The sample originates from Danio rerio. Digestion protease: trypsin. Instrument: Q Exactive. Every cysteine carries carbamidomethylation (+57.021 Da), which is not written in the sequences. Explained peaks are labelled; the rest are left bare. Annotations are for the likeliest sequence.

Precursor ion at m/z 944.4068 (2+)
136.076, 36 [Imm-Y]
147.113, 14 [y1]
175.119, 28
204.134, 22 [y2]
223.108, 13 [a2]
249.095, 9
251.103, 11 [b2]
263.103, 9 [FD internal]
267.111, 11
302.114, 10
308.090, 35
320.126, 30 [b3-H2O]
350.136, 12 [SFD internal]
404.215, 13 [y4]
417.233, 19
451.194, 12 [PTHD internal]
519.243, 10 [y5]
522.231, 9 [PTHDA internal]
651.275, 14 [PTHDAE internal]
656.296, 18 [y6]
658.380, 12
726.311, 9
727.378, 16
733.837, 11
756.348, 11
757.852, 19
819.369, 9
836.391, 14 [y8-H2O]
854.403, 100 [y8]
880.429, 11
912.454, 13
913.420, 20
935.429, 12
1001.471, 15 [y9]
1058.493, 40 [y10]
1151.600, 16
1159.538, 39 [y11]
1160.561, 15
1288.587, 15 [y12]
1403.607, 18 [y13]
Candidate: YSSFDETGFPTHDAEGK (prob. 99%)
Calculated monoisotopic mass: 1886.7959 Da | Bonds covered: 12 of 16 | From protein: Cysteine--tRNA ligase, cytoplasmic (cars1, E7FDV9) | Residues the ladder does not order: Y1-S2, S3-F4, P10-T11, A14-E15